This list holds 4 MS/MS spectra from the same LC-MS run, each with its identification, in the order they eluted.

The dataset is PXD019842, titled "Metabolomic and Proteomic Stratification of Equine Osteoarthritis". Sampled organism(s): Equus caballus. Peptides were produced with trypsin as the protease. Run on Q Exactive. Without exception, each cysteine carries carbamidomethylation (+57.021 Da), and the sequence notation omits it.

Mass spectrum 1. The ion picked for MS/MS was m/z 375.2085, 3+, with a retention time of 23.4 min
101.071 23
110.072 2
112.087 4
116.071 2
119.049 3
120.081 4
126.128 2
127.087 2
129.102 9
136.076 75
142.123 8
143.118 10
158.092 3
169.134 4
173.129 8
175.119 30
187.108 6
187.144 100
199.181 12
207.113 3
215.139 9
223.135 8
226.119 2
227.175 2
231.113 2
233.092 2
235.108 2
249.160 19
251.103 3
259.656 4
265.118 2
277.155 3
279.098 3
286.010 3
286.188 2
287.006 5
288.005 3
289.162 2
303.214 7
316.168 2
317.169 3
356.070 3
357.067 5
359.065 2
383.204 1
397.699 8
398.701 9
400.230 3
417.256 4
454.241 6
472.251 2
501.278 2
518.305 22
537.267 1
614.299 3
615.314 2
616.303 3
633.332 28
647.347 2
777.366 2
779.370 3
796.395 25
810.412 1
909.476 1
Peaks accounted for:
- 175.12: y1 +R
- 303.21: y2 +K
- 417.26: y3 +N
- 518.31: y4 +T
- 259.66: y4²⁺
- 633.33: y5 +D
- 317.17: y5²⁺
- 796.40: y6 +Y
- 398.70: y6²⁺
- 909.48: y7 +I
- 215.14: b2 +TL
- 158.09: y1-NH3
- 286.19: y2-NH3
- 400.23: y3-NH3
- 501.28: y4-NH3
- 616.30: y5-NH3
- 779.37: y6-NH3
- 187.14: a2
- 199.18: internal LI-CO
- 227.18: internal LI
- 249.16: internal IY-CO
- 251.10: internal YD-CO
- 277.16: internal IY
- 279.10: internal YD
- 112.09: immonium R-NH3
- 136.08: immonium Y
Possible peptides:
* TLIYDTNKR (0.99)

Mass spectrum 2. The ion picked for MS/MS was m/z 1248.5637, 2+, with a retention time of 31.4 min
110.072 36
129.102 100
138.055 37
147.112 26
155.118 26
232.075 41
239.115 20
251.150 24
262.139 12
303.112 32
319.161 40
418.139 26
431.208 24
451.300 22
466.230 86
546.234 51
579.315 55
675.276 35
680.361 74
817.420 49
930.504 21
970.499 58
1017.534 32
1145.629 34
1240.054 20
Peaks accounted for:
- 147.11: y1 +K
- 262.14: y2 +D
- 319.16: y3 +G
- 466.23: y4 +F
- 579.32: y5 +L
- 680.36: y6 +T
- 817.42: y7 +H
- 930.50: y8 +L
- 1017.53: y9 +S
- 1145.63: y10 +K
- 431.21: b4
- 546.23: b5 +D
- 675.28: b6 +E
- 129.10: y1-H2O
- 1240.05: p-NH3²⁺
- 232.08: internal CA
- 239.12: internal HT
- 251.15: internal LH
- 303.11: internal CAA
- 418.14: internal CAAD
- 110.07: immonium H
Possible peptides:
* KCAADESAENCDKSLHTLFGDK (0.99)

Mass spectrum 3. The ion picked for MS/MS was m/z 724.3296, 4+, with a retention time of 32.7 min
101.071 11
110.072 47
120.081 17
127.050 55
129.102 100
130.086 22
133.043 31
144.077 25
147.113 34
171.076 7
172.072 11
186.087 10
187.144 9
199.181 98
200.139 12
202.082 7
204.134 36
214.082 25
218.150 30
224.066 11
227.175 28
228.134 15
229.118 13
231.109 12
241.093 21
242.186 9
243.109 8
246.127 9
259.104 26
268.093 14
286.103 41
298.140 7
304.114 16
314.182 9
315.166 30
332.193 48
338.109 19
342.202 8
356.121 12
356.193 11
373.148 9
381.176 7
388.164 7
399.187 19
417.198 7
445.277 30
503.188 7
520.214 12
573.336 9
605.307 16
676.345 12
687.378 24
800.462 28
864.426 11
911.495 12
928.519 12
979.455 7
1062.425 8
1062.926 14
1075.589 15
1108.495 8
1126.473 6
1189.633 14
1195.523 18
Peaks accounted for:
- 147.11: y1 +K
- 218.15: y2 +A
- 332.19: y3 +N
- 445.28: y4 +L
- 605.31: y5 +C
- 676.35: y6 +A
- 864.43: y8 +ST
- 979.46: y9 +D
- 1108.50: y10 +E
- 1195.52: y11 +S
- 1062.43: y18²⁺
- 1126.47: y19²⁺ +K
- 227.18: b2 +IL
- 342.20: b3 +D
- 129.10: y1-H2O
- 130.09: y1-NH3
- 200.14: y2-H2O
- 314.18: y3-H2O
- 315.17: y3-NH3
- 199.18: a2
- 286.10: internal DST-H2O
- 304.11: internal DST
- 388.16: internal CLN
- 417.20: internal LDST
- 110.07: immonium H
- 133.04: immonium C(cam)
- 1062.93: y18²⁺ isotope
Possible peptides:
* ILDSTLKNLDECCHSEDSTACLNAK (0.99)

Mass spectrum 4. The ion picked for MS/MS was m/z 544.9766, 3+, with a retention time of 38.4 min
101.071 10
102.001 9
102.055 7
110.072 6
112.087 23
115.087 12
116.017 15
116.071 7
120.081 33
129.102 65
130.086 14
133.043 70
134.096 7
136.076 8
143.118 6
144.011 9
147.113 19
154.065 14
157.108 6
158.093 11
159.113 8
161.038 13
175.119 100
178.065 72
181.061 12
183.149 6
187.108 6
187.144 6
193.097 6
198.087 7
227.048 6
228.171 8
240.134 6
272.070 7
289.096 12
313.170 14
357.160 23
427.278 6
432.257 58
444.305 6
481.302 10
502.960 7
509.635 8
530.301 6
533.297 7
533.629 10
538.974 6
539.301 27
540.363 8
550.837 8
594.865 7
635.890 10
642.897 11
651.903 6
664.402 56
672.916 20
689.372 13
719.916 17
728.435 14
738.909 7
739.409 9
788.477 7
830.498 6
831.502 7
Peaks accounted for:
- 175.12: y1 +R
- 444.31: y3 +LR
- 481.30: y8²⁺
- 672.92: y12²⁺
- 289.10: b2 +CQ
- 157.11: y1-H2O
- 158.09: y1-NH3
- 427.28: y3-NH3
- 540.36: y4-NH3
- 788.48: y6-NH3
- 550.84: y9-NH3²⁺
- 635.89: y11-NH3²⁺
- 664.40: y12-NH3²⁺
- 728.44: y13-NH3²⁺
- 272.07: b2-NH3
- 133.04: a1
- 538.97: p-H2O³⁺
- 539.30: p-NH3³⁺
- 101.07: immonium Q
- 112.09: immonium R-NH3
- 120.08: immonium F
Possible peptides:
* CQGGLRGVTFLLRR (0.90)